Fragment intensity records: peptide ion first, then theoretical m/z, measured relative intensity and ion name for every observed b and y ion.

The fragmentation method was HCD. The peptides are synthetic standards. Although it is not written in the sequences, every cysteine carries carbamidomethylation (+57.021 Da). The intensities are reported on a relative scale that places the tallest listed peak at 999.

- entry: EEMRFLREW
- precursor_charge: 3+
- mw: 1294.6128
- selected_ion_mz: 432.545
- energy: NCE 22
ProductMz Int. Ion
453.751 999 y6++
519.271 764 y7++
490.241 701 y3
603.325 232 y4
750.393 157 y5
583.792 128 y8++
205.097 51 y1
546.269 42 b8++
375.700 32 y5++
302.166 19 y4++
259.092 14 b2
334.140 8 y2
481.747 4 b7++
//

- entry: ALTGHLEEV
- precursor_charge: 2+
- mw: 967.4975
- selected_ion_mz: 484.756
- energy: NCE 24
ProductMz Int. Ion
784.384 999 y7
851.426 598 b8
185.128 442 b2
118.086 326 y1
722.383 315 b7
683.336 100 y6
426.217 90 b8++
247.129 75 y2
593.341 59 b6
449.237 57 y8++
626.314 40 y5
286.176 40 b3
392.695 38 y7++
480.257 38 b5
897.468 37 y8
361.695 17 b7++
489.255 13 y4
376.171 12 y3
//

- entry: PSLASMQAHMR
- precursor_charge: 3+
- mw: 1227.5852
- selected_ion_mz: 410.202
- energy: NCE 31
ProductMz Int. Ion
514.255 999 y4
860.387 912 y7
931.424 857 y8
642.314 733 y5
443.218 543 y3
175.119 466 y1
466.215 446 y8++
430.697 436 y7++
185.092 392 b2
773.355 357 y6
306.159 338 y2
522.758 191 y9++
566.273 169 y10++
456.245 157 b5
387.181 153 y6++
222.113 135 y3++
298.176 129 b3
369.213 105 b4
321.661 69 y5++
//

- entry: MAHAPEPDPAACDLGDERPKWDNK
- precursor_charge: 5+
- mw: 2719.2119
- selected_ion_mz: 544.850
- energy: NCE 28
ProductMz Int. Ion
624.628 999 y16+++
622.805 799 y10++
637.276 490 b6
411.181 297 b4
536.780 290 y8++
736.860 224 y12++
261.156 209 y2
679.347 205 y11++
425.182 204 b8++
509.227 172 b10++
849.356 159 b8
852.394 143 y14++
816.875 124 y13++
473.708 118 b9++
340.144 114 b3
695.322 107 y18+++
319.142 101 b6++
594.294 87 y9++
887.912 83 y15++
568.598 79 y14+++
453.233 72 y11+++
682.274 65 b13++
367.668 64 b7++
592.277 57 y15+++
936.439 56 y16++
415.539 38 y10+++
508.234 38 b5
662.971 29 y17+++
147.113 29 y1
562.262 28 y4
472.259 24 y7++
1017.446 23 b10
358.189 21 y8+++
787.410 18 y6
254.620 16 b5++
993.952 14 y17++
794.366 14 y21+++
1088.483 14 b11
491.576 14 y12+++
376.183 13 y3
131.081 8 y2++
//

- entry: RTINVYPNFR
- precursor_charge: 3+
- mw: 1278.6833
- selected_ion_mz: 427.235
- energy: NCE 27
ProductMz Int. Ion
533.283 999 y4
584.352 644 b5
485.283 318 b4
696.346 84 y5
267.145 80 y4++
371.240 42 b3
436.230 40 y3
175.119 37 y1
747.415 35 b6
243.145 16 b4++
322.187 16 y2
348.677 15 y5++
795.415 12 y6
258.156 10 b2
292.679 9 b5++
186.124 3 b3++
//

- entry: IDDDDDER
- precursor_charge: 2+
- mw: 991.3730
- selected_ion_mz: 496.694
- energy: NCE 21
ProductMz Int. Ion
879.296 999 y7
764.269 953 y6
229.118 546 b2
649.242 193 y5
304.162 150 y2
534.215 63 y4
419.188 56 y3
344.145 56 b3
175.119 51 y1
459.172 37 b4
//

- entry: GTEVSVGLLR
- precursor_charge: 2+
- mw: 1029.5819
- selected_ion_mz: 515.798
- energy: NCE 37
ProductMz Int. Ion
644.409 999 y6
458.309 494 y4
743.477 386 y7
175.119 295 y1
557.377 252 y5
159.076 166 b2
872.520 160 y8
288.119 135 b3
288.203 76 y2
401.287 52 y3
387.187 11 b4
//

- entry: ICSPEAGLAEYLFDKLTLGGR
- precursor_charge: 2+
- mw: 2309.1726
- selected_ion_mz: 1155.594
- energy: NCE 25
ProductMz Int. Ion
975.520 999 y18++
1019.036 499 y19++
1282.715 280 y11
1482.795 270 y13
744.473 222 y7
361.154 216 b3
1652.901 203 y15
616.378 199 y6
1119.652 194 y10
1006.568 189 y9
828.392 186 b8
658.286 183 b6
503.294 170 y5
862.473 148 y16++
274.122 138 b2
587.249 103 b5
402.246 96 y4
//